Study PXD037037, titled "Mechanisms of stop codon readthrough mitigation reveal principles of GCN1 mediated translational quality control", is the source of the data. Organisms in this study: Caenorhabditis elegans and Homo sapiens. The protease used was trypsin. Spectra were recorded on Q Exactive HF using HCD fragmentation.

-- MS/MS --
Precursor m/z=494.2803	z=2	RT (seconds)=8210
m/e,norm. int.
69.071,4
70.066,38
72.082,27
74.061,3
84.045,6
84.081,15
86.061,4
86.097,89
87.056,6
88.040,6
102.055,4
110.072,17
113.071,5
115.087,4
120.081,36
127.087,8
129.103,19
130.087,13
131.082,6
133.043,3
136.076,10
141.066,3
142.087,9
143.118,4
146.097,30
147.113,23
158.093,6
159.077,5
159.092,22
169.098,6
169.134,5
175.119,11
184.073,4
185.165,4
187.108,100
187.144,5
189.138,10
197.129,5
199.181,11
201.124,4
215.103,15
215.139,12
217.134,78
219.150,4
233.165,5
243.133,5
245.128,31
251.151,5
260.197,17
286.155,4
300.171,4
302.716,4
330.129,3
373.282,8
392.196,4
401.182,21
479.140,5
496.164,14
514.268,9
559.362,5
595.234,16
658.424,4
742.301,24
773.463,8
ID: DVDVWLLK
Posterior probability: 99%
Molecular formula: C47H74N10O13
Monoisotopic mass: 986.5437 Da
Precursor error: +2.4 ppm
Explained intensity: 45%
Order not fixed by the main ion series: D1-V2
Assignments:
imm. V: 72.082
imm. K-NH3: 84.081
imm. L/I: 86.097
a1+: 88.040
y1-H2O+: 129.103
y1-NH3+: 130.087
y1+: 147.113
imm. W: 159.092
a2+: 187.108
b2+: 215.103
y2+: 260.197
b3+: 330.129
y3+: 373.282
DVW internal: 401.182
DVWL internal: 514.268
y4+: 559.362
y5+: 658.424
y6+: 773.463